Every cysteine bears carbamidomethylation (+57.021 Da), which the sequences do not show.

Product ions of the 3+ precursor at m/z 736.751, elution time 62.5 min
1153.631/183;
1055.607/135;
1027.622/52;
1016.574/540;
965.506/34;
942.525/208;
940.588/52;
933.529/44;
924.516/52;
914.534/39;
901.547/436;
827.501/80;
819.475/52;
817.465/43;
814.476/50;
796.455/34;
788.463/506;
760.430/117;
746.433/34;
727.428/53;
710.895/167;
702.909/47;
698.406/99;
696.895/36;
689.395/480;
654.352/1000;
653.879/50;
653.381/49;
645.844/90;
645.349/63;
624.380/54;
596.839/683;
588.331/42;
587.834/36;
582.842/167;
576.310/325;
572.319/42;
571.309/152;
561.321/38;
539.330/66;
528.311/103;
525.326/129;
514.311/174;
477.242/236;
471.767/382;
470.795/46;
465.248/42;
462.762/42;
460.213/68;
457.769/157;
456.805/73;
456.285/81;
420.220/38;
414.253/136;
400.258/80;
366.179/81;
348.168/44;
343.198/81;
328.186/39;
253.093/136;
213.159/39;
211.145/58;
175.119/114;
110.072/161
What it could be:
- DAK[+28.0313]LDK[+28.0313]SQIHDIVLVGGSTR (fairly high)
Modified residues: dimethylation on K3 and dimethylation on K6
Elemental formula: C96H166N28O31
Intensity explained: 80%
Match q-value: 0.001
Organism: Mus musculus
Neutral mass: 2207.231 Da
Peak identities:
1153.631/183 = y11;
1055.607/135 = b9;
1027.622/52 = a9;
1016.574/540 = y10;
965.506/34 = ?;
942.525/208 = b8;
940.588/52 = ?;
933.529/44 = y17^2+;
924.516/52 = b8-18;
914.534/39 = a8;
901.547/436 = y9;
827.501/80 = ?;
819.475/52 = y15^2+;
817.465/43 = ?;
814.476/50 = ?;
796.455/34 = b7-18;
788.463/506 = y8;
760.430/117 = b13^2+;
746.433/34 = ?;
727.428/53 = ?;
710.895/167 = b12^2+;
702.909/47 = ?;
698.406/99 = y19^3+;
696.895/36 = ?;
689.395/480 = y7;
654.352/1000 = b11^2+;
653.879/50 = ?;
653.381/49 = ?;
645.844/90 = b11-17^2+;
645.349/63 = b11-18^2+;
624.380/54 = ?;
596.839/683 = b10^2+;
588.331/42 = b10-17^2+;
587.834/36 = b10-18^2+;
582.842/167 = ?;
576.310/325 = y6;
572.319/42 = ?;
571.309/152 = b5;
561.321/38 = ?;
539.330/66 = ?;
528.311/103 = b9^2+;
525.326/129 = ?;
514.311/174 = ?;
477.242/236 = y5;
471.767/382 = b8^2+;
470.795/46 = ?;
465.248/42 = int(HDIV);
462.762/42 = b8-18^2+;
460.213/68 = y5-17;
457.769/157 = ?;
456.805/73 = ?;
456.285/81 = b4;
420.220/38 = y4;
414.253/136 = ?;
400.258/80 = ?;
366.179/81 = int(IHD);
348.168/44 = ?;
343.198/81 = b3;
328.186/39 = int(DIV);
253.093/136 = int(HD);
213.159/39 = int(IV);
211.145/58 = ?;
175.119/114 = y1;
110.072/161 = Imm-H

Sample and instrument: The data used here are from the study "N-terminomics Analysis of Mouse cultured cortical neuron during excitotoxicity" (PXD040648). The sample was taken from Mus musculus. Experimental condition: strain: C57BL/6; material: primary cortical neurons (embryonic, 7 days in vitro); medium: neurobasal medium with B27; extract: N-terminal peptide enrichment (TAILS); fraction: fraction 2. The protein sample was treated with trypsin for digestion. Mass spectrometer LTQ Orbitrap, fragmentation HCD.